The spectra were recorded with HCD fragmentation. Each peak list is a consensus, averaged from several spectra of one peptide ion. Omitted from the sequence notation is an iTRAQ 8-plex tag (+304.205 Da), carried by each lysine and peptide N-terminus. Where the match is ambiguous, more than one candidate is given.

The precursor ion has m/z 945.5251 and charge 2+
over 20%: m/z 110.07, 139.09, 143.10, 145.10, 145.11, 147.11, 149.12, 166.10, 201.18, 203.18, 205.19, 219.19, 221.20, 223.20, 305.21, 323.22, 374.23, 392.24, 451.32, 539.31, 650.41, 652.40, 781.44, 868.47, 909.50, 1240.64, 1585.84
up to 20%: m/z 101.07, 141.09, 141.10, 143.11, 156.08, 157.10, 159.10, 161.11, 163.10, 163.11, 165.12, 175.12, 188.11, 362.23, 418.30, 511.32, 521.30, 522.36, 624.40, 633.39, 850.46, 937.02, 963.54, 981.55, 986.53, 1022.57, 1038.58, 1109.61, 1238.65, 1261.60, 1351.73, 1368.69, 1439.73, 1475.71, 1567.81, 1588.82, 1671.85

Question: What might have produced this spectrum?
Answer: SFLESLGSDQAK
Probability correct: 99%
Competing matches: none

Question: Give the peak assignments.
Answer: y1+ (451.32) | b1+ (392.24) | b4+ (781.44) | b2+ (539.31) | b3+ (652.40) | tag ion (305.21) | b5+ (868.47) | y6+ (909.50) | y3+ (650.41) | b9+ (1240.64) | y8+ (1109.61) | a2+ (511.32) | y2+ (522.36) | b5-H2O+ (850.46) | b2-H2O+ (521.30) | a3+ (624.40) | b6+ (981.55) | b6-H2O+ (963.54) | y9+ (1238.65) | b7+ (1038.58) | y3-NH3+ (633.39) | y7+ (1022.57) | y10+ (1351.73) | parent-NH3++ (937.02) | b10+ (1368.69) | imm Q (101.07) | b11+ (1439.73)

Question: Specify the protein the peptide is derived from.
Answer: Chaperone protein HtpG (htpG, P0A6Z3), residues 104 to 115.

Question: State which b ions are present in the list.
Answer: b1, b2, b3, b4, b5, b6, b7, b9, b10 and b11.

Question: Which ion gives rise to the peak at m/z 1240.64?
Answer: The peak at m/z 1240.64 is assigned to b9+, which represents the first 9 residues (SFLESLGSD), charge 1+.

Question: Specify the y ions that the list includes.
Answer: y1, y2, y3, y6, y7, y8, y9 and y10.